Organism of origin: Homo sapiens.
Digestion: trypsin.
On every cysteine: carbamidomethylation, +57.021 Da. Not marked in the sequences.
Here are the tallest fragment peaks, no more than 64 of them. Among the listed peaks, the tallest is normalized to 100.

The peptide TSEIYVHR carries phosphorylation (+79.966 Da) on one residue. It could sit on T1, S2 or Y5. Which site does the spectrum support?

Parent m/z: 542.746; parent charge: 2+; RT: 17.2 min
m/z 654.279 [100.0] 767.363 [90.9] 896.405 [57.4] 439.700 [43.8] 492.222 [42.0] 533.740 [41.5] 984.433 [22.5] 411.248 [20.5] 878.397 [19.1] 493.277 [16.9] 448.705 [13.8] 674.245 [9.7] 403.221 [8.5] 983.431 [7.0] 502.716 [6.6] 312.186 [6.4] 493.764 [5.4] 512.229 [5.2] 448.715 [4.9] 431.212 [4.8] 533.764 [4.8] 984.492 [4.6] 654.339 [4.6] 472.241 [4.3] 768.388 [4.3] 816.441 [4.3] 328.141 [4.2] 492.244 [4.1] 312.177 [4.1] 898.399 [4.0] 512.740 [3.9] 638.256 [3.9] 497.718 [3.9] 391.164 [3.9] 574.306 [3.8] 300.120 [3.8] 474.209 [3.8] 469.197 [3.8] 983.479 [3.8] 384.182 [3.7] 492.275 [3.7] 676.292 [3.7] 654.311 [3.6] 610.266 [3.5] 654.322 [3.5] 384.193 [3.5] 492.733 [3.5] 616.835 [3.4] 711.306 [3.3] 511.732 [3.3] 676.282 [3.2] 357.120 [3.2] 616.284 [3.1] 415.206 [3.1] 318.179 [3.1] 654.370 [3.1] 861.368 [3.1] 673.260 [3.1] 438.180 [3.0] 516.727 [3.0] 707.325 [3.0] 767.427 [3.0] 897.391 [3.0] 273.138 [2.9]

It sits on Y5: TSEIY[+79.9663]VHR. A modification at Y5 accounts for y4 at 654.279, y5 at 767.363 and y6 at 896.405, whereas one at S2 does not. Modification at Y5 explains y4 at 654.279, y5 at 767.363 and y6 at 896.405; modification at T1 does not.

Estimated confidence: firm
Fragment matches: b3-H2O = 300.120, y2 = 312.177, IY[+79.9663] internal = 357.120, y5++ = 384.182, a4 = 403.221, y3 = 411.248, b4 = 431.212, y6-H2O++ = 439.700, y6++ = 448.705, y7++ = 492.222, parent-H3PO4++ = 493.764, parent-H2O++ = 533.740, y4 = 654.279, b5 = 674.245, y5 = 767.363, y6-H2O = 878.397, y6 = 896.405, y7 = 983.431